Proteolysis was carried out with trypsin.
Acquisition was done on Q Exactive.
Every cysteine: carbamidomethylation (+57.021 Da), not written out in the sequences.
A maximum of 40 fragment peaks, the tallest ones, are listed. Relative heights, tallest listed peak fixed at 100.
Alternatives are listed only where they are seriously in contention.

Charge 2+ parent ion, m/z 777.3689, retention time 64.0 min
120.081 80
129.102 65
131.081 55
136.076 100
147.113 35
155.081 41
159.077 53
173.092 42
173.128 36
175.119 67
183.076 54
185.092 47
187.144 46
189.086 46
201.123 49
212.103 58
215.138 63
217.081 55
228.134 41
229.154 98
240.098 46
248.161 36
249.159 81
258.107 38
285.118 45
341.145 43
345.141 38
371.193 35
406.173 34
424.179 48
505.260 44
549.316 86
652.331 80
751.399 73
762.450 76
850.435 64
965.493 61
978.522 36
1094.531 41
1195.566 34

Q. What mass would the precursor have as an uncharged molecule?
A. Result 1552.723 Da; calc: (m/z − 1.00728) × 2.

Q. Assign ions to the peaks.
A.
147.113 → y1 +K
248.161 → y2 +T
505.260 → y4 +EQ
652.331 → y5 +F
751.399 → y6 +V
965.493 → y8 +DV
1094.531 → y9 +E
258.107 → b3 +EAG
129.102 → y1-H2O
183.076 → b2-H2O
240.098 → b3-H2O
341.145 → b4-H2O
173.092 → a2
120.081 → imm. F

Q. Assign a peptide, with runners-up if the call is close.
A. EAGTTEDVVFEQTK
Assignment confidence: confident, 99%

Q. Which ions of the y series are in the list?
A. y1, y2, y4, y5, y6, y8 and y9.

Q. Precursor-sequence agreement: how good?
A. The mass error is -1.6 ppm, as the calculated m/z is 777.3701.